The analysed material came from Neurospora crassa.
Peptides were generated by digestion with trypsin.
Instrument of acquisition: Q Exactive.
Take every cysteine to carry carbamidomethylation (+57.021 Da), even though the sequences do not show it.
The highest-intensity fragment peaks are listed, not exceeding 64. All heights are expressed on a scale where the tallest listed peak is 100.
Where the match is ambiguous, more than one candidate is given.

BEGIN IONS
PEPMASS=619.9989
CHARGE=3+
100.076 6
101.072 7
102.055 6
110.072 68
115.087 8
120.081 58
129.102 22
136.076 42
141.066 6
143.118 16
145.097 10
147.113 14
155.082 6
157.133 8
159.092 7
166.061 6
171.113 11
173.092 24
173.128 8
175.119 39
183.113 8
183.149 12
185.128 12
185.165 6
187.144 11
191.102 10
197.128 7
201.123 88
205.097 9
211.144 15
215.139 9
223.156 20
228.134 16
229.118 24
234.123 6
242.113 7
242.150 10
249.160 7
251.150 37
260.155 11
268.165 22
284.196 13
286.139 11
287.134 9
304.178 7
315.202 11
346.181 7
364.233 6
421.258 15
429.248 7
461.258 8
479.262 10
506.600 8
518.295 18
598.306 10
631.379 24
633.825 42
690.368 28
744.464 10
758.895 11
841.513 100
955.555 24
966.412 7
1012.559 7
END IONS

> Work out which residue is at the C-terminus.
Arginine [R].

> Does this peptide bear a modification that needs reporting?
No reportable modification.

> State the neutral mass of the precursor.
1856.975 Da, calculated as (m/z − 1.00728) × 3.

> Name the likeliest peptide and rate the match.
DILHLAVIYEGDSTRR - confident

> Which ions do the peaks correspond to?
102.06: imm(E); 110.07: imm(H); 136.08: imm(Y); 175.12: y1; 201.12: a2; 229.12: b2; 251.15: y4-H2O²⁺; 260.16: y4²⁺; 284.20: internal LAV; 346.18: y6²⁺; 364.23: internal ILH; 421.26: internal HLAV; 479.26: b4; 598.31: y10²⁺; 633.83: y11²⁺; 690.37: y12²⁺; 758.90: y13²⁺

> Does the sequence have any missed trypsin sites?
Yes; the enzyme missed 1, after R15.